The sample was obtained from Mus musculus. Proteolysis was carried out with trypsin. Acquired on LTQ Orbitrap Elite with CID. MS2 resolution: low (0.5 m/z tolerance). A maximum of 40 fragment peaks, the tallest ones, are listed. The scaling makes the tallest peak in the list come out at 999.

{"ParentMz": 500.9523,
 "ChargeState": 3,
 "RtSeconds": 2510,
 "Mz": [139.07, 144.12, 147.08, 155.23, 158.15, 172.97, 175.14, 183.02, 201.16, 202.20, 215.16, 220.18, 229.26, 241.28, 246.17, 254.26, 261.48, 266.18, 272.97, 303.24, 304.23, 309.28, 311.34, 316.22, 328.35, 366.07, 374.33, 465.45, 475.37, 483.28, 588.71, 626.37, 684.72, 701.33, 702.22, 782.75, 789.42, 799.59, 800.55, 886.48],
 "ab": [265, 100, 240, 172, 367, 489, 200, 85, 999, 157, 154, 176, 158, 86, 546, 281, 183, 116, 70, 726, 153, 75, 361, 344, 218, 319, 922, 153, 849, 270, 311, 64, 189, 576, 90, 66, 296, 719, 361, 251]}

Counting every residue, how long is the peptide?
It contains 15 residues.

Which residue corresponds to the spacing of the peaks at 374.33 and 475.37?
The spacing of 101.04 matches threonine (T), whose residue mass is 101.05.

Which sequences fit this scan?
VTANSEVVIITAGAR
ID confidence: 0.99

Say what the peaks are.
  175.14 y1
  246.17 y2
  303.24 y3
  374.33 y4
  475.37 y5
  201.16 b2
  183.02 b2-H2O
  254.26 b3-H2O

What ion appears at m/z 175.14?
m/z 175.14 represents y1, namely the last residue (R), charge 1+.

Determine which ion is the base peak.
The signal at m/z 201.16 corresponds to b2, namely the first 2 residues (VT), charge 1+.